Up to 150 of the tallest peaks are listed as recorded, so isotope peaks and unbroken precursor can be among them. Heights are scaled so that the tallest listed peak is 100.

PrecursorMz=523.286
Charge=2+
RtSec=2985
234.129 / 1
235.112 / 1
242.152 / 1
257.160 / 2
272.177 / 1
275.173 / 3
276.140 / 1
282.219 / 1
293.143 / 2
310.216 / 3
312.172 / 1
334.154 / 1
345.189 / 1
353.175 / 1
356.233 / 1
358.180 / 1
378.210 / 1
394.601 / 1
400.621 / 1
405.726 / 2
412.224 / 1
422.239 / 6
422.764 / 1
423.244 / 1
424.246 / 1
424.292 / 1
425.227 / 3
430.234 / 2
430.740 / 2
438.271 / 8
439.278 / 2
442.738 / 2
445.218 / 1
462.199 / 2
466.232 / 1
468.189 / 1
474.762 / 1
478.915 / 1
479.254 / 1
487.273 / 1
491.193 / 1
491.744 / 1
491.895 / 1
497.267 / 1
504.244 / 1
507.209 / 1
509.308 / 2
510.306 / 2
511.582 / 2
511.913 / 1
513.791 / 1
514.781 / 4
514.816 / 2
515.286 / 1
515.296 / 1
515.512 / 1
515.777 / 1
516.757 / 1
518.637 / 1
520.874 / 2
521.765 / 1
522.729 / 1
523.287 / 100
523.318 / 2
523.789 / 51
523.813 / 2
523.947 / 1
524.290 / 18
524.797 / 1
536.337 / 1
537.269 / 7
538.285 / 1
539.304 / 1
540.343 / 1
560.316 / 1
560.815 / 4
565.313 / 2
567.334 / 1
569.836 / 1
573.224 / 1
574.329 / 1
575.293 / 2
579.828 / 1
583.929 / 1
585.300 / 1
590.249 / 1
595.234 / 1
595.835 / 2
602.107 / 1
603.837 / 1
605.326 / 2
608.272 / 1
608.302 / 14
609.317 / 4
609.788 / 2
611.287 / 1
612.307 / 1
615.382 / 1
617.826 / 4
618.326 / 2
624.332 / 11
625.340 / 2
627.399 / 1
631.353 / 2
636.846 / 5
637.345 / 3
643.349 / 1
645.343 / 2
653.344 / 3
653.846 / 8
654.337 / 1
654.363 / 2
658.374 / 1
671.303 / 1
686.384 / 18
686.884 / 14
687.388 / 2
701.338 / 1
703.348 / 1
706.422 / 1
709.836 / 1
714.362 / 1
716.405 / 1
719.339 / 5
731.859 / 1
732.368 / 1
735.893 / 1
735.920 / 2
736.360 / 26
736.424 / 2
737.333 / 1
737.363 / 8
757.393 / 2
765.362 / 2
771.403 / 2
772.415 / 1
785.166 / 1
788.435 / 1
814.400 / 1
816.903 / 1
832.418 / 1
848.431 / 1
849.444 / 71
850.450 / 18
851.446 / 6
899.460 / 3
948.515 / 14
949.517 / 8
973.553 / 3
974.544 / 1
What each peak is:
y2 275.173
y3 422.239
y4 537.269
y5 608.302
y6 736.360
y7 849.444
y7(2+) 425.227
y8 948.515
y8(2+) 474.762
b3 310.216
b4 438.271
b5 509.308
b6 624.332
b7 771.403
b8 899.460
y2-H2O 257.160
y6-NH3 719.339
y7-NH3 832.418
a3 282.219
precursor-NH3(2+) 514.781
precursor(2+) 523.287
int LQ 242.152
int QADF 462.199
y3 M+1 423.244
b4 M+1 439.278
precursor-NH3(2+) M+1 515.286
precursor(2+) M+1 523.789
precursor(2+) M+2 524.290
b6 M+1 625.340
y6 M+1 737.363
y7 M+1 850.450
y8 M+1 949.517
Possible identities: {"PVLQADFQK": "99%"}
PTMs: none
Theoretical neutral mass: 1044.5604 Da
Explained intensity: 65%
Bond coverage: 8 of 8
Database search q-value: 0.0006
Taxon: Bos taurus
Observed mass: 1044.557 Da

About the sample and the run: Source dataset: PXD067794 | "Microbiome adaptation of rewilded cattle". In terms of species, the sample is from Bos taurus. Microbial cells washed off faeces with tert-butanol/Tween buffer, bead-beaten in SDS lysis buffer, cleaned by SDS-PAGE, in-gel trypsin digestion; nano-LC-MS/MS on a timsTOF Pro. The sample: material: feces; setting: rewilded free-ranging herd, forest and coastal foraging; extract: microbial cell protein, in-gel tryptic digest. Digest: trypsin. These spectra were measured on timsTOF Pro.